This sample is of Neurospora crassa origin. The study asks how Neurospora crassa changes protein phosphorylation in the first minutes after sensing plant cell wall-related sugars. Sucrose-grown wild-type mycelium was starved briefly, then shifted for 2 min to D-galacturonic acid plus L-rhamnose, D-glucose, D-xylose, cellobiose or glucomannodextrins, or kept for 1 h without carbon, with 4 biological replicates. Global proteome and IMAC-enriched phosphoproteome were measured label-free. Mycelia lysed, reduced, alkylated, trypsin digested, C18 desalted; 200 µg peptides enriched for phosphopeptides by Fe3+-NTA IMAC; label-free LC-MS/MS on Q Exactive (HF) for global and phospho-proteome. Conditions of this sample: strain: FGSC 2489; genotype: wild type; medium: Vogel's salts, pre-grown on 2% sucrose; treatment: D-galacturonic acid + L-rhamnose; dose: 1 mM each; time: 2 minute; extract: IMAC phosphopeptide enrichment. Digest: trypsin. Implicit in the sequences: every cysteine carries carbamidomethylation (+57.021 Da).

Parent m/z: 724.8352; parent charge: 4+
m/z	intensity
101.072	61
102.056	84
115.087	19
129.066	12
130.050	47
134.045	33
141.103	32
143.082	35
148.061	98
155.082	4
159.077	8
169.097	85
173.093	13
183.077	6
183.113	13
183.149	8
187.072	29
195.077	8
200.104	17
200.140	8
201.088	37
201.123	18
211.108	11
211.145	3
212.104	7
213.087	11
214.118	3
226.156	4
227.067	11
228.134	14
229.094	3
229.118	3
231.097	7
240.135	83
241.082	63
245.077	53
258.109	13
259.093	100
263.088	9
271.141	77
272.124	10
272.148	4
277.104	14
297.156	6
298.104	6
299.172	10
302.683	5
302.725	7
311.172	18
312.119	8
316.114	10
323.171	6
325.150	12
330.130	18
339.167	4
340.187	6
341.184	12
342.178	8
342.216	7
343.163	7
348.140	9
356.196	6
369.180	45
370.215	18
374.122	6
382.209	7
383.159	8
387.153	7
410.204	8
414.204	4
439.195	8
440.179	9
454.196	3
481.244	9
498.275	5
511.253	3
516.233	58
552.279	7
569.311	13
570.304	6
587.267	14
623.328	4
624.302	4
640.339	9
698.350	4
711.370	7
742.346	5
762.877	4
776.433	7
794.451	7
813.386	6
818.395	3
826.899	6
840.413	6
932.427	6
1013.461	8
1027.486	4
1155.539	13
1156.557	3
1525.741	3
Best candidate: AAQVQAAAEAARQEEQAGEEEAAAPAAEE
Probability: 0.99
Modifications: none
Calculated mass: 2895.3119 Da
Mass error: -0.1 ppm
Share of listed intensity explained: 57%
Bond coverage: 16 of 28
Protein's organism: Neurospora crassa
Measured neutral mass: 2895.312 Da
Residues the ladder does not order: A10-E14, A17-A23, P25-A26
Identified fragments:
148.061	y1
277.104	y2
348.140	y3
516.233	y5
587.267	y6
143.082	b2
271.141	b3
370.215	b4
498.275	b5
569.311	b6
640.339	b7
711.370	b8
840.413	b9
698.350	b14(2+)
762.877	b15(2+)
826.899	b16(2+)
1155.539	b23(2+)
130.050	y1-H2O
259.093	y2-H2O
330.130	y3-H2O
481.244	b5-NH3
552.279	b6-NH3
818.395	b16-NH3(2+)
115.087	a2
342.216	a4
214.118	int(AAA)
240.135	int(AAP)
258.109	int(AGE)
272.124	int(AAE)
298.104	int(GEE-H2O)
299.172	int(AQV)
311.172	int(AAAP)
316.114	int(GEE)
342.178	int(QAAA)
343.163	int(AAAE)
356.196	int(QVQ)
369.180	int(PAAE)
387.153	int(QEE)
101.072	Imm-Q
102.056	Imm-E